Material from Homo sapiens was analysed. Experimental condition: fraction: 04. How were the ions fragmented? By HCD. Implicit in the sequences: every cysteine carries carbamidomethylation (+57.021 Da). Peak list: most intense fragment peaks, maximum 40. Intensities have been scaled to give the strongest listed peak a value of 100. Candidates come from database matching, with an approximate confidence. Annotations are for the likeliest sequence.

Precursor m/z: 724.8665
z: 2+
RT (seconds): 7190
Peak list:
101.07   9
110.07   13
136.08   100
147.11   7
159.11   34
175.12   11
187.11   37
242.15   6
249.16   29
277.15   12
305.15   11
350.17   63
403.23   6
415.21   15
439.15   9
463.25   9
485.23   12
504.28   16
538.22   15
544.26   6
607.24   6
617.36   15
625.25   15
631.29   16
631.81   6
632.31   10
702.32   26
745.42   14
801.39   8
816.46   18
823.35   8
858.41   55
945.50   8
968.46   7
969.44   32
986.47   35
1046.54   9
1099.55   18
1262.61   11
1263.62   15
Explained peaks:
147.11 → y1
415.21 → y3
544.26 → y4
631.29 → y5
702.32 → y6
801.39 → y7
858.41 → y8
986.47 → y9
1099.55 → y10
1262.61 → y11
631.81 → y11²⁺
187.11 → b2
350.17 → b3
463.25 → b4
968.46 → y9-H2O
969.44 → y9-NH3
159.11 → a2
242.15 → internal-IQ
249.16 → internal-YI-CO
277.15 → internal-YI
504.28 → internal-VYIQ
101.07 → imm. Q
110.07 → imm. H
136.08 → imm. Y
1263.62 → y11 iso1
Putative peptide: SVYIQGVASEHMK (confidence 0.99)
Modifications: none; Matched intensity: 78%; Source protein: Galectin-4 (LGALS4, P56470); Residues: 32-44; Observed mass: 1447.718 Da